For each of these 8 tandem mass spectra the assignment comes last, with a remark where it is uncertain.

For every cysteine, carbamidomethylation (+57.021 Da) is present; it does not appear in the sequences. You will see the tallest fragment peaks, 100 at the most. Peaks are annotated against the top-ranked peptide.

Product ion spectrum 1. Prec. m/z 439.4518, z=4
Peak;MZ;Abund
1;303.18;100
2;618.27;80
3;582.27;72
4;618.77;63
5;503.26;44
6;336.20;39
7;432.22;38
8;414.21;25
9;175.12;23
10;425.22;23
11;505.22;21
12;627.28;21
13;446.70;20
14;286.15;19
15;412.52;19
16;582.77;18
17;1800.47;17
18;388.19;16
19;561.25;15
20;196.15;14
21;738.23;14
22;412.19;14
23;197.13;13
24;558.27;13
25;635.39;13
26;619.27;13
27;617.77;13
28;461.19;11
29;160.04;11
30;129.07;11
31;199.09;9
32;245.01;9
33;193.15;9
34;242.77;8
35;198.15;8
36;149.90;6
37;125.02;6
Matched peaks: no ion series assigned
Leading candidate: no confident match

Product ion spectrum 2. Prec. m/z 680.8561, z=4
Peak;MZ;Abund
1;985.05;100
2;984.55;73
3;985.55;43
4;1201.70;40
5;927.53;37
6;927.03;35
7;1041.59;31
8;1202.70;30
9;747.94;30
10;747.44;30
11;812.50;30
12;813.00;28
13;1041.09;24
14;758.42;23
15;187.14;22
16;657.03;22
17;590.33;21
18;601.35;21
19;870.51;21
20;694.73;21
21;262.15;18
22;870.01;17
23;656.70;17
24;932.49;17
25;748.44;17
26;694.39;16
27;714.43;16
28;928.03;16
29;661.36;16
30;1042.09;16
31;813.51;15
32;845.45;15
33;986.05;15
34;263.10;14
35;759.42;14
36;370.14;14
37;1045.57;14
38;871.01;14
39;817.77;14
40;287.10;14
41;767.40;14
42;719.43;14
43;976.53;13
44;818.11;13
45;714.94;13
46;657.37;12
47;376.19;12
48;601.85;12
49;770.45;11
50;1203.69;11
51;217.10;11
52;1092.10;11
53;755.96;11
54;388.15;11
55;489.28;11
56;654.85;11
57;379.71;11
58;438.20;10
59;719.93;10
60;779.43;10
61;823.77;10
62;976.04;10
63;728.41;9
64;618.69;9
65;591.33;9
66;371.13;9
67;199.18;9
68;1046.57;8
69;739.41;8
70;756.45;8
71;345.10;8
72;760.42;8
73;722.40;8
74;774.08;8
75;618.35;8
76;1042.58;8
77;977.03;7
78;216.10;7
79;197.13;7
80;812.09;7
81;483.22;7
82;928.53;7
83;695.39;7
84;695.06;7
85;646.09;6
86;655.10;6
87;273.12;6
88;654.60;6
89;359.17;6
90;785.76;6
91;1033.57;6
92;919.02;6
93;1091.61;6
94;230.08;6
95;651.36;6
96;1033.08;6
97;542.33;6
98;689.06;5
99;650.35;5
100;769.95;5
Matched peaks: 651.36 b6, 985.05 b18++, 187.14 y2-NH3, 767.40 y8-H3PO4, 1091.61 y21-H3PO4++, 1045.57 b10-H3PO4, 714.94 b14-H3PO4++, 1201.70 b22-H2O++, 656.70 parent-H3PO4++++, 1046.57 b10-H3PO4 M+1
Leading candidate: QKPSIPPT[Phospho]LTKAPSLTDLVKS[Phospho]GPGK
Estimated probability: 0.40
Not ruled out: QKPS[Phospho]IPPTLTKAPSLTDLVKS[Phospho]GPGK - 0.15; QKPSIPPTLTKAPS[Phospho]LTDLVKS[Phospho]GPGK - 0.15; QKPSIPPTLT[Phospho]KAPSLTDLVKS[Phospho]GPGK - 0.05
Positional isomers that this scan does not fully resolve.

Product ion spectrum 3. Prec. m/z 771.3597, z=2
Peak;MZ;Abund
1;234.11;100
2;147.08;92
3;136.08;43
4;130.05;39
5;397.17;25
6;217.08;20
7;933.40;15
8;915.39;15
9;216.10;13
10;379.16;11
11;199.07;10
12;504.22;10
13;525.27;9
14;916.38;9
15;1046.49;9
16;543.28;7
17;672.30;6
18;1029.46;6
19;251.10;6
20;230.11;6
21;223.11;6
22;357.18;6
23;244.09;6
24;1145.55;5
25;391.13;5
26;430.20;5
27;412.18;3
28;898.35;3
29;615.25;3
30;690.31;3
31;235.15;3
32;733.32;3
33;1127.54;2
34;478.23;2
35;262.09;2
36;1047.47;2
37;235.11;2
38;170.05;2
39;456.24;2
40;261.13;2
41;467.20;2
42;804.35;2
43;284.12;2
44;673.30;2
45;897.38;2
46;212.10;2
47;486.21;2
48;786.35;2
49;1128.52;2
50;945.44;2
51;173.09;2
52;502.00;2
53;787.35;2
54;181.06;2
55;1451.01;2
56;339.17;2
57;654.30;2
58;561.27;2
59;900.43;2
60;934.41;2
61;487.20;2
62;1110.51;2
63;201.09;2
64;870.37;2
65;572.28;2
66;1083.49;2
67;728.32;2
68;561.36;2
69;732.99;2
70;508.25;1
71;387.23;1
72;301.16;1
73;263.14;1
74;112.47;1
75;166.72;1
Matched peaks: 147.08 y1, 234.11 y2, 379.16 y6++, 672.30 b6, 786.35 b7, 915.39 b8, 130.05 y1-NH3, 216.10 y2-H2O, 217.08 y2-NH3, 897.38 b8-H2O, 898.35 b8-NH3, 673.30 b6 M+1, 916.38 b8 M+1
Leading candidate: DSLDQLNES[Phospho]LISK
Estimated probability: 0.85
Not ruled out: DSLDQLNESLIS[Phospho]K - 0.10
Positional isomers that this scan does not fully resolve.
Formula: C61H105N16O28P

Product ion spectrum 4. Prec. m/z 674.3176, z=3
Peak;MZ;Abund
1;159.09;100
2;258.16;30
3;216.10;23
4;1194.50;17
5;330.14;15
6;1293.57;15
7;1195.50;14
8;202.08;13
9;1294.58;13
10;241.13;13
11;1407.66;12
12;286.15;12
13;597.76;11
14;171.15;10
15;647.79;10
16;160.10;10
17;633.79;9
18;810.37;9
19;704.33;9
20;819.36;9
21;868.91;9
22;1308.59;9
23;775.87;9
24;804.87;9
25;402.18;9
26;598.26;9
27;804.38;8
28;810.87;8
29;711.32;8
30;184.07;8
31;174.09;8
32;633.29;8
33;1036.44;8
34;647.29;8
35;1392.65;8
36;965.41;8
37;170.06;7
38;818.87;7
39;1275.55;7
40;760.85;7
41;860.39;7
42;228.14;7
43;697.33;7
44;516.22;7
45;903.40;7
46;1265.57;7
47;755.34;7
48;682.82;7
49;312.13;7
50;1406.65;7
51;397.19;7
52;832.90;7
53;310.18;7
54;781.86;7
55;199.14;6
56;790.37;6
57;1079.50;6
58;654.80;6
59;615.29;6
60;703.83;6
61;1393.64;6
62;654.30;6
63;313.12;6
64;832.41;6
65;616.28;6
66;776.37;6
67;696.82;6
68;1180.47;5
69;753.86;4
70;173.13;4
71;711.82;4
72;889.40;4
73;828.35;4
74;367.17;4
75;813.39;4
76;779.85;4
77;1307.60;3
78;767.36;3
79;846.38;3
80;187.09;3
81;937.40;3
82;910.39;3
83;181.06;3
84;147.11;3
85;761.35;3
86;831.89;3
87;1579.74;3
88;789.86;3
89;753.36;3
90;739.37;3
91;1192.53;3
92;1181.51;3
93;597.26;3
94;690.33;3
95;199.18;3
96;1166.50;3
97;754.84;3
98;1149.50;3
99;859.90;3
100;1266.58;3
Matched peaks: no ion series assigned
Leading candidate: no peptide assigned

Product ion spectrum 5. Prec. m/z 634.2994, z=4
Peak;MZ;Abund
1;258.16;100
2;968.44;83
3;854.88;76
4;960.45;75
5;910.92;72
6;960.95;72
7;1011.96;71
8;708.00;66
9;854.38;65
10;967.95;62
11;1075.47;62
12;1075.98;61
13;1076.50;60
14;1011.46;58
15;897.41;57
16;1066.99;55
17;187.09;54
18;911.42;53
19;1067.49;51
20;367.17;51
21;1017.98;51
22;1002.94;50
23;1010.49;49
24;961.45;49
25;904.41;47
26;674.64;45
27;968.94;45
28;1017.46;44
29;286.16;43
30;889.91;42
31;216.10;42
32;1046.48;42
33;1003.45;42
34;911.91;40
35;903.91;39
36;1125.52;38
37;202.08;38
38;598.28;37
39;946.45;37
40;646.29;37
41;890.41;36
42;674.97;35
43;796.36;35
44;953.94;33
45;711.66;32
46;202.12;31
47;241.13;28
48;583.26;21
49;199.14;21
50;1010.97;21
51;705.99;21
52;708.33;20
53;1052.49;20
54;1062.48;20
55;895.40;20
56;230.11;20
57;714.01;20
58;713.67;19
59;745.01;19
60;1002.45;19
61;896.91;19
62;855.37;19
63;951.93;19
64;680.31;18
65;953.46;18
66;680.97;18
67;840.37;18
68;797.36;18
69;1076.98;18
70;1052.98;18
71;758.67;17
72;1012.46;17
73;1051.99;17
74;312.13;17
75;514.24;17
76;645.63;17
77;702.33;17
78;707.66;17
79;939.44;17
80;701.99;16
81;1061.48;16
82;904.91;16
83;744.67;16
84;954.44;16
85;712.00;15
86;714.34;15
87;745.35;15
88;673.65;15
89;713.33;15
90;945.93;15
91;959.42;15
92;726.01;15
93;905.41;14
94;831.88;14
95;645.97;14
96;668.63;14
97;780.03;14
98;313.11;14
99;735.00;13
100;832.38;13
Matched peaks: 1011.46 y16++, 514.24 b4, 831.88 b12++, 1010.49 b16++, 1066.99 b17++, 708.33 b6-H2O, 1017.98 b17-H3PO4++, 1125.52 y18++ or y10
Leading candidate: QRNDVIY[Phospho]CS[Phospho]LPRTAQGIVQR
Estimated probability: 0.85
Not ruled out: none
Formula: C100H170N34O37P2S

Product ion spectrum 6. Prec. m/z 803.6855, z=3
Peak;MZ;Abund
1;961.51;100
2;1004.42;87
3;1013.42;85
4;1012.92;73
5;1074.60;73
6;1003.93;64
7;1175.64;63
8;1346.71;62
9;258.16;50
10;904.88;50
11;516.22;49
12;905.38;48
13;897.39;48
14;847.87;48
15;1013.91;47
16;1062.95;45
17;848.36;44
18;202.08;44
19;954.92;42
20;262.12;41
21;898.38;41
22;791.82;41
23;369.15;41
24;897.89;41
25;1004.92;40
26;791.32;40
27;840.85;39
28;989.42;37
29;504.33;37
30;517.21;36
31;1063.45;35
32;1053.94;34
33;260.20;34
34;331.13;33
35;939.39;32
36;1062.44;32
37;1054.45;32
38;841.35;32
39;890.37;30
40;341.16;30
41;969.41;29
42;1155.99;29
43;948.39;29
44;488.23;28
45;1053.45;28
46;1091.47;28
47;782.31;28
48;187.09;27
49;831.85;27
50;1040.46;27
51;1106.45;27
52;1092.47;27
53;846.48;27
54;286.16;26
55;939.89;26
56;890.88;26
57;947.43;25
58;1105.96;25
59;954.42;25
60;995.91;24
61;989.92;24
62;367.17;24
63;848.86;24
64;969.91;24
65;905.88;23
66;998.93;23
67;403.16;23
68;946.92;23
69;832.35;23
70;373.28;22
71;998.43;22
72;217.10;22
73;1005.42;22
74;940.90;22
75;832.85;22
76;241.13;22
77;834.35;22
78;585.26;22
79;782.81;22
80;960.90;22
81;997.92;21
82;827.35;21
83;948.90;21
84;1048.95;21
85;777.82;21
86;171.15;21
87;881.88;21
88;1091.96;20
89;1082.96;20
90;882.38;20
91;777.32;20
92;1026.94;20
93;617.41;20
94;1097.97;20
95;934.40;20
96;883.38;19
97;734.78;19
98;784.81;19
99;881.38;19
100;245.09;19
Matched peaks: no ion series assigned
Leading candidate: none found

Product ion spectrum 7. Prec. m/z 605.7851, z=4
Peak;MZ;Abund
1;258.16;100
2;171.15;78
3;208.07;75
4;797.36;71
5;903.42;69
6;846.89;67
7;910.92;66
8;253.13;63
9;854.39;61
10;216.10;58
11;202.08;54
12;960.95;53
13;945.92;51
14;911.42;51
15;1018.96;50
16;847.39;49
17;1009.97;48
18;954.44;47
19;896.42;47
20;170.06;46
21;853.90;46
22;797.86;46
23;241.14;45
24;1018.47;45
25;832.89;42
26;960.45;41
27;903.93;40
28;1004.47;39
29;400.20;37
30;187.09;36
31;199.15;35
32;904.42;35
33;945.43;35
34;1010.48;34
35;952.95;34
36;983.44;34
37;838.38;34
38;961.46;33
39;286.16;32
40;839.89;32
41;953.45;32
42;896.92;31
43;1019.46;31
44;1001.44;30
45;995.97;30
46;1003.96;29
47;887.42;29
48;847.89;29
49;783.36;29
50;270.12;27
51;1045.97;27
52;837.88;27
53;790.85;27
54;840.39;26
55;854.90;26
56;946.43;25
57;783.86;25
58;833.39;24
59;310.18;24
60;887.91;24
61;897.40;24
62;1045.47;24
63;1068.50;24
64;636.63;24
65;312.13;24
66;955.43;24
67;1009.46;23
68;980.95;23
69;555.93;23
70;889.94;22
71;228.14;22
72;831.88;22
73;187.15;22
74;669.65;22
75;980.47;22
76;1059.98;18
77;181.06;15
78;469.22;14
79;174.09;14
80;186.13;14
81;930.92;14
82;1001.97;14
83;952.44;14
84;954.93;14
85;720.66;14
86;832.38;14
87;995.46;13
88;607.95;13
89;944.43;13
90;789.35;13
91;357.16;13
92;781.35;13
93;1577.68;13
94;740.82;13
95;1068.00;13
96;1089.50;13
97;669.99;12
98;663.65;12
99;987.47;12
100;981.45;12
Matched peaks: no ion series assigned
Leading candidate: no peptide assigned

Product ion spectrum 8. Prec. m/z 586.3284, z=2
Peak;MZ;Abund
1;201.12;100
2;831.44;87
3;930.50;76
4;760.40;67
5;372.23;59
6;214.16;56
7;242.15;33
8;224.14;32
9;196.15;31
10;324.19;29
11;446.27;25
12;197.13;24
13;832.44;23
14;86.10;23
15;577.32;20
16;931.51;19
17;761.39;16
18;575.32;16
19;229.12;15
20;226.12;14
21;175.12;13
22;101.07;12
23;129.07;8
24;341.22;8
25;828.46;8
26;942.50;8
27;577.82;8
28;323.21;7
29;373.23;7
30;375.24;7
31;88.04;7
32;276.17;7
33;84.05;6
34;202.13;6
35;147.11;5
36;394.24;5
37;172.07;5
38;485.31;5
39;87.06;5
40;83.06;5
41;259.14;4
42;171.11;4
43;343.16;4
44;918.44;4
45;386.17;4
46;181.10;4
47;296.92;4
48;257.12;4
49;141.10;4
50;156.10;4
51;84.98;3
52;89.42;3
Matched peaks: 831.44 y6, 930.50 y7, 242.15 b2, 341.22 b3, 88.04 y1-H3PO4, 201.12 y2-H3PO4, 229.12 y4-H3PO4++, 224.14 b2-H2O, 323.21 b3-H2O, 324.19 b3-NH3, 101.07 a1, 214.16 a2, 577.32 parent-H2O++, 86.10 Imm-L/I, 931.51 y7 M+1
Leading candidate: QLVIYKKIS[Phospho]
Estimated probability: 0.98
Not ruled out: none
Formula: C52H91N12O16P | Source protein: Olfactory receptor 4F21 (OR4F21, O95013) | Location: 304-312

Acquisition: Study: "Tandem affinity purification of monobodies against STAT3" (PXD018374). The sample was obtained from Homo sapiens. Mass spectrometer used: Q Exactive. Fragment masses are of low resolution, good to about 0.5 m/z.